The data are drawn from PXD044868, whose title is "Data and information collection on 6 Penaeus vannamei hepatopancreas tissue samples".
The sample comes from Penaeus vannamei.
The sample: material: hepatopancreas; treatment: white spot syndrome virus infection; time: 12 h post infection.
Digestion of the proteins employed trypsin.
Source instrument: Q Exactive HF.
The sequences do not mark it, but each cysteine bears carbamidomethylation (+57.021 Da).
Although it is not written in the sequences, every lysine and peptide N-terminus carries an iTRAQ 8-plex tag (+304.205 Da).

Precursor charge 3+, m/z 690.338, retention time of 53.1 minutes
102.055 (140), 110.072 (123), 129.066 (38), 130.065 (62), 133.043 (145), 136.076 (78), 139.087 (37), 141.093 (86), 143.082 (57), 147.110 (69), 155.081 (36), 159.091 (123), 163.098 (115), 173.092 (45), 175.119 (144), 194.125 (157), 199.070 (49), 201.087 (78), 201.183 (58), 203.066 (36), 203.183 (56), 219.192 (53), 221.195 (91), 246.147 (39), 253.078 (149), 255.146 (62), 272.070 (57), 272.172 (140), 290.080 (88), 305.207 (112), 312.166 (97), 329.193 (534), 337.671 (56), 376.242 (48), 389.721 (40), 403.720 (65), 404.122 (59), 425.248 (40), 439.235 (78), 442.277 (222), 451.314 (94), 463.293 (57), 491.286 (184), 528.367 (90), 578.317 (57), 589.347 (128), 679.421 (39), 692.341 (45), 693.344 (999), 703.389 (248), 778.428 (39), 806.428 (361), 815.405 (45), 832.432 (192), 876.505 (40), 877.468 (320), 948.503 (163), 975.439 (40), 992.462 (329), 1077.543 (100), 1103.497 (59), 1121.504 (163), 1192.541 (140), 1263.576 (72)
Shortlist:
#1 WSDIAAECENFLGPR	0.99
PTMs: only the fixed ones; Elemental formula: C84[13C]7H137N24[15N]O28S; Theoretical neutral mass: 2067.9991 Da; Explained intensity: 74%; Bonds covered: 14 of 14; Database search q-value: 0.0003; Residues the ladder does not order: none
Identified fragments:
imm(E): 102.055
imm(C(cam)): 133.043
int AA: 143.082
int GP: 155.081
imm(W): 159.091
int AE-CO: 173.092
y1: 175.119
int AE: 201.087
int SD: 203.066
y2-NH3: 255.146
int EC-H2O: 272.070
y2: 272.172
int EC: 290.080
y3-NH3: 312.166
y3: 329.193
int CEN: 404.122
y4-NH3: 425.248
y4: 442.277
a1: 463.293
b1: 491.286
b2: 578.317
y5: 589.347
b3: 693.344
y6: 703.389
b4: 806.428
y7-NH3: 815.405
y7: 832.432
b5: 877.468
b6: 948.503
y8-NH3: 975.439
y8: 992.462
b7: 1077.543
y9-H2O: 1103.497
y9: 1121.504
y10: 1192.541
y11: 1263.576